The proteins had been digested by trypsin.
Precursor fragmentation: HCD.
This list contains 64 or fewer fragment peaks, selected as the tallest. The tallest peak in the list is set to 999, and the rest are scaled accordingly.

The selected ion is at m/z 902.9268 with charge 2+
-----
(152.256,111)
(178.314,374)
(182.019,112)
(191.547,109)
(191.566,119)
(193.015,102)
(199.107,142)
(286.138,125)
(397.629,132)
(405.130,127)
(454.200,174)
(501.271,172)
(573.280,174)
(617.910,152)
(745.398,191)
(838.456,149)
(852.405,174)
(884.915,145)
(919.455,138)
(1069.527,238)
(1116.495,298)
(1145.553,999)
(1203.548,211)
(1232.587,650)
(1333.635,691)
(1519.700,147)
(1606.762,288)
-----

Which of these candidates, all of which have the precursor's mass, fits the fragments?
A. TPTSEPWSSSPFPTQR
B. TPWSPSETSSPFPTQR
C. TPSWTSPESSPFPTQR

C
Tally of matched b and y ions: 6 for A, 7 for B and 12 for C.

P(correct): 0.99
Peak annotations: {"501.271": "y4", "745.398": "y6 +PF", "919.455": "y8 +SS", "1145.553": "y10 +PE", "573.280": "y10^2", "1232.587": "y11 +S", "1333.635": "y12 +T", "1519.700": "y13 +W", "1606.762": "y14 +S", "852.405": "y15^2 +P", "199.107": "b2 +TP", "286.138": "b3 +S", "454.200": "b4-18"}